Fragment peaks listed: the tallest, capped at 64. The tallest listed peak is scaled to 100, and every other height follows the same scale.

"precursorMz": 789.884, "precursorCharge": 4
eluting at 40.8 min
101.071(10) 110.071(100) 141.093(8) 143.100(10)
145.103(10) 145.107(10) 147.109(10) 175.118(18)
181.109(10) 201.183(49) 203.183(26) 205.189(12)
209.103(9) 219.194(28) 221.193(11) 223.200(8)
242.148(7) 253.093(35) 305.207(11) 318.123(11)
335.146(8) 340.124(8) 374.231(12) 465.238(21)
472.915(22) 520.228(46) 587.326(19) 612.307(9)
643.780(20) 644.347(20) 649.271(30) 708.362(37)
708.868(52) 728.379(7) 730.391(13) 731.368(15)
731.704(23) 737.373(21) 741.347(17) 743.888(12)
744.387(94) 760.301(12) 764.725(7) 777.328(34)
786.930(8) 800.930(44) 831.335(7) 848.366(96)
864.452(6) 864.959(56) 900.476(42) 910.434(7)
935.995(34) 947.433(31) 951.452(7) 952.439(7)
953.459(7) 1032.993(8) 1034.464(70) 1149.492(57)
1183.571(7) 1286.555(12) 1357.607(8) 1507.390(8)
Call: [+304.2054]-C[+57.0215]FEK[+304.2054]NEAIQAAHDSVAQEGQC[+57.0215]R (confidence 99%)
Chemical formula: C117[13C]14H210N40[15N]2O44S2
Theoretical neutral mass: 3155.5338 Da
Share of listed intensity explained: 75%
Backbone bonds with an ion: 20 of 21
Protein: Ubiquitin carboxyl-terminal hydrolase isozyme L1 (Uchl1, Q00981)
Neutral mass: 3155.507 Da
Residues whose order the peaks leave open: G19-Q20
Fragment matches:
- 175.118: y1
- 335.146: y2
- 520.228: y4
- 649.271: y5
- 777.328: y6
- 848.366: y7
- 947.433: y8
- 1034.464: y9
- 1149.492: y10
- 1286.555: y11
- 643.780: y11++
- 465.238: b1
- 612.307: b2
- 741.347: b3
- 587.326: b4++
- 644.347: b5++
- 708.868: b6++
- 744.387: b7++
- 800.930: b8++
- 864.959: b9++
- 900.476: b10++
- 935.995: b11++
- 708.362: b13+++
- 737.373: b14+++
- 318.123: y2-NH3
- 760.301: y6-NH3
- 831.335: y7-NH3
- 181.109: internal-AH-CO
- 209.103: internal-AH
- 242.148: internal-IQ
- 253.093: internal-HD
- 340.124: internal-HDS
- 101.071: imm(Q)
- 110.071: imm(H)
- 305.207: whole tag

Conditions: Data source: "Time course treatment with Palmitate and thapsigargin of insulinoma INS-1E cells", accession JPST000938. The biological source of the sample is Rattus rattus. Sample conditions: material: INS-1E insulinoma cells; strain: INS-1E. Digestion: trypsin. Spectra from LTQ Orbitrap Velos, fragmentation method HCD.